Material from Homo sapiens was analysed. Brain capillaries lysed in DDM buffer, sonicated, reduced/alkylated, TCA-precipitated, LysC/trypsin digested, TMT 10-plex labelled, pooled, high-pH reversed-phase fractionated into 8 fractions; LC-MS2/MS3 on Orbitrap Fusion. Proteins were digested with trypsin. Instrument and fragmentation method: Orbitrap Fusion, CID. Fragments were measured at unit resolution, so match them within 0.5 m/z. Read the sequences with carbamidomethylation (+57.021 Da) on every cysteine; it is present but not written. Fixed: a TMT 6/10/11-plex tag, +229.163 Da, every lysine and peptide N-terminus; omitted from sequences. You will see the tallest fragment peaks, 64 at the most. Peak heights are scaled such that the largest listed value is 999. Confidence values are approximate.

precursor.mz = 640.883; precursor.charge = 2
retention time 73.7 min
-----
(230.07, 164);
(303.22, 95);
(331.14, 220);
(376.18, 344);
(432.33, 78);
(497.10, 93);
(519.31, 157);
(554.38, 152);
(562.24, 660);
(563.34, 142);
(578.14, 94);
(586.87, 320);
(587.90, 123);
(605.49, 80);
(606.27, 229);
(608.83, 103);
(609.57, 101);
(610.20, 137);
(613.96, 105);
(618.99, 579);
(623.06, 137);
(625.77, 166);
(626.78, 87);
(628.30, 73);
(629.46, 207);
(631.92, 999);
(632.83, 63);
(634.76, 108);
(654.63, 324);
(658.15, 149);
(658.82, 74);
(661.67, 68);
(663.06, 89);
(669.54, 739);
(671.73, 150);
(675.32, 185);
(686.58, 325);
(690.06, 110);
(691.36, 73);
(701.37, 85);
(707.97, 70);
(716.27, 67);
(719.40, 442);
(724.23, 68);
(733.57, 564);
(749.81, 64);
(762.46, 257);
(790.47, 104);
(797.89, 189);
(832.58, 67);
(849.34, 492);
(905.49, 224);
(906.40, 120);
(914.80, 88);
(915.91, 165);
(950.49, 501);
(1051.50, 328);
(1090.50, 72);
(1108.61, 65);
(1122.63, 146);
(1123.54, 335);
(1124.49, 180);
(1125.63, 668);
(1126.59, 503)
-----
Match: TTSSLWK, probability 0.99
Formula: C53[13C]8H99N11[15N]2O16
Theoretical neutral mass: 1279.7542 Da
Cleavages seen: 6 of 6
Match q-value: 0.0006
From protein: Nitric oxide synthase 3 (NOS3, P29474)
Position in protein: 389-395
Assignments:
mz,ion
303.22,a1
331.14,b1
376.18,y1
432.33,b2
519.31,b3
562.24,y2
563.34,y2 13C
606.27,b4
631.92,parent-18^2
675.32,y3
691.36,a5
701.37,b5-18
719.40,b5
762.46,y4
849.34,y5
905.49,b6
906.40,b6 13C
950.49,y6